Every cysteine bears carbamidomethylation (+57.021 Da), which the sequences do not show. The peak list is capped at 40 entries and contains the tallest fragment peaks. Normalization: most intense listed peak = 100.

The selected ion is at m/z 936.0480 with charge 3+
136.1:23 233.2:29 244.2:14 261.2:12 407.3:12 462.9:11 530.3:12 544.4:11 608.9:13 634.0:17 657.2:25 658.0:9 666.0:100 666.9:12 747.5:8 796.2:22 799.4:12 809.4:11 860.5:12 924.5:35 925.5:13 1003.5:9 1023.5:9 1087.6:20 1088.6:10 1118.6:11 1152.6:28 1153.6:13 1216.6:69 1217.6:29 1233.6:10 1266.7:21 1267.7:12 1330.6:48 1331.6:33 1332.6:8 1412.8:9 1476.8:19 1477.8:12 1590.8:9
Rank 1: YNM[Oxidation]RVEDYEPYPDDGM[Oxidation]GYGDYPK
Probability correct: 99%
Alternatives: n/a
Elemental formula: C123H168N28O44S2 | Precursor error: +0.4 ppm | Intensity explained: 70% | Cleavages seen: 12 of 22 | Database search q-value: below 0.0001 | Neutral mass: 2805.122 Da | Order taken from the database: Y1-E6, G15-M16, G17-D20, P22-K23
Annotation:
ion	m/z
y2	244.2
y3	407.3
y7	799.4
y9	1003.5
y10	1118.6
y11	1233.6
y12++	666.0
y13++	747.5
y14	1590.8
y14++	796.2
y15++	860.5
b6	809.4
b7	924.5
b7++	462.9
b8	1087.6
b8++	544.4
b9	1216.6
b11	1476.8
b2-NH3	261.2
b9++ or y11-NH3++	608.9
y12 or b22++	1330.6
Imm-Y	136.1
b7 M+1	925.5
b8 M+1	1088.6
b9 M+1	1217.6
b11 M+1	1477.8

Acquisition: The enzyme used for digestion was trypsin. These spectra were measured on Orbitrap Eclipse. MS2 resolution: low (0.5 m/z tolerance).